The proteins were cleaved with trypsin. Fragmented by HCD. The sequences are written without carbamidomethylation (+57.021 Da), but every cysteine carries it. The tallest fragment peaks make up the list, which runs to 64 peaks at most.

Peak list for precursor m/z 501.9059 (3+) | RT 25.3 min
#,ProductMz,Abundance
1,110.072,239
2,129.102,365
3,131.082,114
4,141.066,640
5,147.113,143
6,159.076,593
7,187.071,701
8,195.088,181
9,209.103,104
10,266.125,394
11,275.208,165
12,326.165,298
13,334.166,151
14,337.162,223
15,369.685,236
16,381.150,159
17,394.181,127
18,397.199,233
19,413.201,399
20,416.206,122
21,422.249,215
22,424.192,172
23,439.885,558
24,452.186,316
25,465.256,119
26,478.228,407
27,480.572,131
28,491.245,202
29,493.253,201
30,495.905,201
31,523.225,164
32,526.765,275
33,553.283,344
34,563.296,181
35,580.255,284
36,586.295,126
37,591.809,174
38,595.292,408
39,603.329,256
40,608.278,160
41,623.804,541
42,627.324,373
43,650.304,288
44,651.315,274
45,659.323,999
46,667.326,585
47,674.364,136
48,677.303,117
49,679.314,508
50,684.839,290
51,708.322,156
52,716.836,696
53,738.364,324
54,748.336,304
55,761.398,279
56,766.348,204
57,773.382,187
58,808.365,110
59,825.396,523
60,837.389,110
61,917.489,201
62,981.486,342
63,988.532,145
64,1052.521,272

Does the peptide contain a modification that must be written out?
Yes, as follows: oxidation on M13.

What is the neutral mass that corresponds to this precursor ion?
1502.696 Da. Working: subtract the proton mass 1.00728 from the m/z, then multiply by 3.

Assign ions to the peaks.
* 147.113 = y1+ +K
* 275.208 = y2+ +K
* 553.283 = y4+ +MM(ox)
* 667.326 = y5+ +N
* 334.166 = y5++
* 738.364 = y6+ +A
* 369.685 = y6++
* 825.396 = y7+ +S
* 413.201 = y7++
* 981.486 = y9+ +GV
* 491.245 = y9++
* 1052.521 = y10+ +A
* 526.765 = y10++
* 595.292 = y11++ +H
* 623.804 = y12++ +G
* 416.206 = y12+++
* 659.323 = y13++ +A
* 439.885 = y13+++
* 716.836 = y14++ +D
* 478.228 = y14+++
* 187.071 = b2+ +AD
* 452.186 = b5+ +AGH
* 523.225 = b6+ +A
* 679.314 = b8+ +GV
* 766.348 = b9+ +S
* 837.389 = b10+ +A
* 129.102 = y1-H2O+
* 603.329 = y5-CH4SO+
* 650.304 = y5-NH3+
* 674.364 = y6-CH4SO+
* 761.398 = y7-CH4SO+
* 808.365 = y7-NH3+
* 917.489 = y9-CH4SO+
* 563.296 = y11-CH4SO++
* 586.295 = y11-H2O++
* 591.809 = y12-CH4SO++
* 627.324 = y13-CH4SO++
* 684.839 = y14-CH4SO++
* 708.322 = y14-NH3++
* 748.336 = b9-H2O+
* 159.076 = a2+
* 424.192 = a5+
* 651.315 = a8+
* 480.572 = precursor-CH4SO+++
* 495.905 = precursor-H2O+++
* 195.088 = internal-GH
* 209.103 = internal-HA
* 266.125 = internal-AGH
* 337.162 = internal-AGHA
* 381.150 = internal-DAGH
* 110.072 = imm(H)

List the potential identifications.
ADAGHAGVSANMM(ox)KK - probable, 85%; ADAGHAGVSANM(ox)MKK - unlikely, 10%